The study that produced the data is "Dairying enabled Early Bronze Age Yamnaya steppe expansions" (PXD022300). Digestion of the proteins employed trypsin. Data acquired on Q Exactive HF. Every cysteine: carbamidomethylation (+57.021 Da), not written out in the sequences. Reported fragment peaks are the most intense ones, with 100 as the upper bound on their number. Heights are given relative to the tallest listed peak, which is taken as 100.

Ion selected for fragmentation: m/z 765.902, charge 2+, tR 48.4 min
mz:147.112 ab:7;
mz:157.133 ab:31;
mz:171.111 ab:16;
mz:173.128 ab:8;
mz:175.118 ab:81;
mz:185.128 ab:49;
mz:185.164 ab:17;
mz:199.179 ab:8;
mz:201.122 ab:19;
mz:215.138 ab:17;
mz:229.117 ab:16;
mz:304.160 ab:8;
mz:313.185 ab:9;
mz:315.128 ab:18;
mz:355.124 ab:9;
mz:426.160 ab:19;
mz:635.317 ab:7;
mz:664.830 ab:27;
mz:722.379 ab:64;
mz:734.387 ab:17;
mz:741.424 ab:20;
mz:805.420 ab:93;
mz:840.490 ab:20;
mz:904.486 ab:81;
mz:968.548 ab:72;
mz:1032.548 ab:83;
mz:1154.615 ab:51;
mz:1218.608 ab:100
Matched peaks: 175.118 is y(1) +R, 304.160 is y(2) +E, 635.317 is y(5) +M[Oxidation]AL, 734.387 is y(6) +V, 805.420 is y(7) +A, 904.486 is y(8) +V, 1032.548 is y(10) +GA, 1218.608 is y(12) +DA, 185.128 is b(2) +IA, 313.185 is b(3) +Q, 741.424 is y(7)-CH4SO, 840.490 is y(8)-CH4SO, 968.548 is y(10)-CH4SO, 1154.615 is y(12)-CH4SO, 664.830 is y(13)-H2O++, 157.133 is a(2), 171.111 is int(AV), 315.128 is int(AQD)
Ranked matches:
1. IAQDAGAVAVM[Oxidation]ALER (near certain)
Modified residues: oxidation on M11
Elemental formula: C64H111N19O22S
Theoretical neutral mass: 1529.7872 Da
Bonds covered: 9 of 14
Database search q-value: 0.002
Residues whose order the peaks leave open: I1-A2, D4-A5, G6-A7, M11-L13